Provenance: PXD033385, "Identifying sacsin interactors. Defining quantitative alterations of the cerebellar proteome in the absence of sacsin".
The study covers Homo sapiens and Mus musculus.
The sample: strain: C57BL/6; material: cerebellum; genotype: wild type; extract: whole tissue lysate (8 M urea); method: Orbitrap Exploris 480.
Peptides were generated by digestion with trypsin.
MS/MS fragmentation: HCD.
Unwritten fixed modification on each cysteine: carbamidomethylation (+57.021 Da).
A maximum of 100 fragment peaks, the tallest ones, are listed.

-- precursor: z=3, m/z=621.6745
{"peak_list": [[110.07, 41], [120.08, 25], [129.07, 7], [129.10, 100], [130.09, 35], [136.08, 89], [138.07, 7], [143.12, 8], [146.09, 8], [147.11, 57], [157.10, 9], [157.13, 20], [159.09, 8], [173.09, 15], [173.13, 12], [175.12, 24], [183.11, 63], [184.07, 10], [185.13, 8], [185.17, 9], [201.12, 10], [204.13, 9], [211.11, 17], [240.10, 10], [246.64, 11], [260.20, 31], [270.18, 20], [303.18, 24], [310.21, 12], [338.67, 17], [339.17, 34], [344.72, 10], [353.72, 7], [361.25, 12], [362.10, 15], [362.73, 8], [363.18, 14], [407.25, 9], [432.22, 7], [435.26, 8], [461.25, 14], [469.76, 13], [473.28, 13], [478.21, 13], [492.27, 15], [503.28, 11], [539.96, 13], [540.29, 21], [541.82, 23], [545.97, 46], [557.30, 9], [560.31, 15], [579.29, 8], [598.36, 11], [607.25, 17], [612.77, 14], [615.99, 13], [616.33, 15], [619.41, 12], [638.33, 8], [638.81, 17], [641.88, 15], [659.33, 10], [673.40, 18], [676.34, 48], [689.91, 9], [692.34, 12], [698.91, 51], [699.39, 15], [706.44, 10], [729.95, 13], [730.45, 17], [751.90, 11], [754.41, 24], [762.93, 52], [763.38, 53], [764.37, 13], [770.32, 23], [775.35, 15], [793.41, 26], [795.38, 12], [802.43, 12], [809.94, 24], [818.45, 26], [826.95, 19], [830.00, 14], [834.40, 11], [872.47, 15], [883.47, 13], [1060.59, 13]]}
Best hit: [-17.0265]-QVQQNSLHRDSLLTLK
Match confidence: 99%
Competing matches: n/a
Theoretical neutral mass: 1862.0010 Da
Matched intensity: 45%
Backbone bonds with an ion: 11 of 15
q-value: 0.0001
Source protein: Intersectin-1 (Itsn1, Q9Z0R4)
Protein's organism: Mus musculus
Observed mass: 1862.002 Da
Order not shown by the fragments: Q1-V2, R9-S11
What each peak is: 129.10 is y1-H2O; 183.11 is a2; 147.11 is y1; 763.38 is b7-H2O; 762.93 is y13²⁺; 698.91 is y12²⁺; 110.07 is imm(H); 130.09 is y1-NH3; 339.17 is b3; 260.20 is y2; 818.45 is y14-NH3²⁺; 793.41 is b14-H2O²⁺; 754.41 is y13-NH3²⁺; 541.82 is y9²⁺; 826.95 is y14²⁺; 211.11 is b2; 638.81 is b11²⁺; 641.88 is y11²⁺; 473.28 is y8²⁺; 615.99 is precursor-NH3³⁺; 764.37 is b7-NH3; 361.25 is y3; 802.43 is b14²⁺; 598.36 is y10²⁺; 751.90 is b13²⁺; 407.25 is internal LHR; 689.91 is y12-H2O²⁺